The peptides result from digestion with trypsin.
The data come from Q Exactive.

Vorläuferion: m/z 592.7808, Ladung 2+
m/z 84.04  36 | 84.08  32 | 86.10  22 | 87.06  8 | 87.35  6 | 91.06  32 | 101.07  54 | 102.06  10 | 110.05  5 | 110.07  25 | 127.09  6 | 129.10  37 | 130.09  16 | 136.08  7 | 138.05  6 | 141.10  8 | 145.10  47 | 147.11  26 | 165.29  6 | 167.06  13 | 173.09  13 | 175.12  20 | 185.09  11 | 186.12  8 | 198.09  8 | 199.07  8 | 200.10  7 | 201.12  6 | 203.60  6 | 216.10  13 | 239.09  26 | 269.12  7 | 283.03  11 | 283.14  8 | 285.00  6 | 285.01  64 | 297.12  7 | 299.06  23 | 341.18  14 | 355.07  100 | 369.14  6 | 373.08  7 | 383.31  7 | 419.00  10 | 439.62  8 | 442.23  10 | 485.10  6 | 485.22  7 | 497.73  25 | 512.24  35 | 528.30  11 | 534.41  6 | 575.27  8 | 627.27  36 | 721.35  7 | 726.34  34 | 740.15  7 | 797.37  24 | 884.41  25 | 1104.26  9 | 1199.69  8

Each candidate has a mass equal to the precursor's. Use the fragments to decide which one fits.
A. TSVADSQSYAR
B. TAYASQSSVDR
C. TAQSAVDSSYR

Choice C, TAQSAVDSSYR.

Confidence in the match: very high
Marked peaks:
| m/z | ion |
|---|---|
| 175.12 | y1 |
| 512.24 | y4 |
| 627.27 | y5 |
| 726.34 | y6 |
| 797.37 | y7 |
| 884.41 | y8 |
| 173.09 | b2 |
| 497.73 | y9-H2O^2+ |
| 283.14 | b3-H2O |
| 145.10 | a2 |
| 84.04 | imm Q-NH3 |
| 101.07 | imm Q |
| 136.08 | imm Y |